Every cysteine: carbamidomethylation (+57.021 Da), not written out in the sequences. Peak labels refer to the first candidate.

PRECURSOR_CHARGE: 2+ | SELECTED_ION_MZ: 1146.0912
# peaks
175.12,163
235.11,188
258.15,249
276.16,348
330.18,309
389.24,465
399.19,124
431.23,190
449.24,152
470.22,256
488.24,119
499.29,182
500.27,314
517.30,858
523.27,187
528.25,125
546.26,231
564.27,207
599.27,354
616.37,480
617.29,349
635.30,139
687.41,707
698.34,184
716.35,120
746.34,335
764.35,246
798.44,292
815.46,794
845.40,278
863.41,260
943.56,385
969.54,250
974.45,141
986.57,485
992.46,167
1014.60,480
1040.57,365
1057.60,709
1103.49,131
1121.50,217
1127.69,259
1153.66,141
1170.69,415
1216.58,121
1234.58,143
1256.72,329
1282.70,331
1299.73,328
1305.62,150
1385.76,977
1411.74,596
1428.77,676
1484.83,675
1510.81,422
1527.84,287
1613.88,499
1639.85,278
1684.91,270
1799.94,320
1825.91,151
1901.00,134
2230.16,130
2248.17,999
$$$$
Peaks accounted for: 276.16 = y(2) +EK, 389.24 = y(3) +I, 517.30 = y(4) +Q, 616.37 = y(5) +V, 687.41 = y(6) +A, 815.46 = y(7) +Q, 986.57 = y(8) +K(+43.01), 1057.60 = y(9) +A, 1170.69 = y(10) +L, 1299.73 = y(11) +E, 1428.77 = y(12) +E, 1527.84 = y(13) +V, 235.11 = b(2) +FS, 449.24 = b(4) +LT, 564.27 = b(5) +D, 635.30 = b(6) +A, 764.35 = b(7) +E, 863.41 = b(8) +V, 992.46 = b(9) +E, 1121.50 = b(10) +E, 1234.58 = b(11) +L, 1305.62 = b(12) +A, 258.15 = y(2)-H2O, 499.29 = y(4)-H2O, 500.27 = y(4)-NH3, 798.44 = y(7)-NH3, 969.54 = y(8)-NH3, 1040.57 = y(9)-NH3, 1153.66 = y(10)-NH3, 1282.70 = y(11)-NH3, 1411.74 = y(12)-NH3, 1510.81 = y(13)-NH3, 1639.85 = y(14)-NH3, 1825.91 = y(16)-NH3, 330.18 = b(3)-H2O, 431.23 = b(4)-H2O, 546.26 = b(5)-H2O, 617.29 = b(6)-H2O, 746.34 = b(7)-H2O, 845.40 = b(8)-H2O, 974.45 = b(9)-H2O, 1103.49 = b(10)-H2O, 1216.58 = b(11)-H2O
Putative peptide: FSLTDAEVEELAK(+43.01)QAVQIEK
Posterior probability: 90%
Not ruled out: none
Calculated mass: 2290.1693 Da
Precursor error: -0.6 ppm
Intensity explained: 67%
Neutral mass: 2290.168 Da
Order not shown by the fragments: F1-S2, L3-T4, E19-K20

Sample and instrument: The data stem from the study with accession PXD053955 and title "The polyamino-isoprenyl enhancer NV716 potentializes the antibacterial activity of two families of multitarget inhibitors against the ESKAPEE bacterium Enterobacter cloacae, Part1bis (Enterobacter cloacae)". Sample species: Enterobacter cloacae. Cleavage enzyme: trypsin. Instrument of acquisition: Q Exactive Plus. Peaks come from MaxQuant's processed lists, in which most multiply charged fragments are given as 1+.